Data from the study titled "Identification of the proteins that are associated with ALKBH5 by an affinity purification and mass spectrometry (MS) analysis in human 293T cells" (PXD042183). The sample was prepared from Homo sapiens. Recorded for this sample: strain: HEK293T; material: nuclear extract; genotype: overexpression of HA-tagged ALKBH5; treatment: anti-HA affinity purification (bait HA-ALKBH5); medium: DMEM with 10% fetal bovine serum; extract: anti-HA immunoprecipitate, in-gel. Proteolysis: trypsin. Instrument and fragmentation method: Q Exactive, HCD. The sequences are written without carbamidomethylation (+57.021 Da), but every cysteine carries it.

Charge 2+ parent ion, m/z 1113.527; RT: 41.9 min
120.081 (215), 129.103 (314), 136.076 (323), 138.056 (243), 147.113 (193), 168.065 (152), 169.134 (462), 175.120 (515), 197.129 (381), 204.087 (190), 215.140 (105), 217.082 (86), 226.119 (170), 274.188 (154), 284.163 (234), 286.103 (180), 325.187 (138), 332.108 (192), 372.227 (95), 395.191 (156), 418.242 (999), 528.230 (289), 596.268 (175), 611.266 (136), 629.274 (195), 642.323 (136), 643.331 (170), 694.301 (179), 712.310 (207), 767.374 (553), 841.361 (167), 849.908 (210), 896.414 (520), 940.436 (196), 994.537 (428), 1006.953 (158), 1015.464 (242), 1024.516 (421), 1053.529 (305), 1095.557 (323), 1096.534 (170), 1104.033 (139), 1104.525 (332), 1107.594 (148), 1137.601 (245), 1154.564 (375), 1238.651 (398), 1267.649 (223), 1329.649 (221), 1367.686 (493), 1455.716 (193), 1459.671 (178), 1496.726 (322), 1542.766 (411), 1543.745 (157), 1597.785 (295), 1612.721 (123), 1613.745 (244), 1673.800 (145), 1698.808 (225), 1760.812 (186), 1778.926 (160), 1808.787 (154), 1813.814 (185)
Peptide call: [+26.0157]-GLSEDTTEETLKESFDGSVR (0.85)
PTMs: an acetaldehyde adduct on the N-terminus | Calculated monoisotopic mass: 2225.0336 Da | Bonds covered: 15 of 19 | Protein: Nucleolin (NCL, P19338) | Order not shown by the fragments: G1-L2, S14-D16, G17-S18
Annotated peaks: 120.081 F immonium, 169.134 a2, 175.120 y1, 197.129 b2, 215.140 int. TL, 217.082 int. SE, 274.188 y2, 284.163 b3, 332.108 int. SED, 395.191 b4-H2O, 418.242 y4, 528.230 b5, 611.266 b6-H2O, 629.274 b6, 712.310 b7-H2O, 767.374 y7, 841.361 b8-H2O, 849.908 y15^2, 896.414 y8, 1006.953 y18-NH3^2, 1015.464 y18^2, 1024.516 y9, 1104.525 precursor-H2O^2, 1137.601 y10, 1238.651 y11, 1367.686 y12, 1459.671 b13, 1496.726 y13, 1597.785 y14, 1698.808 y15, 1808.787 b16, 1813.814 y16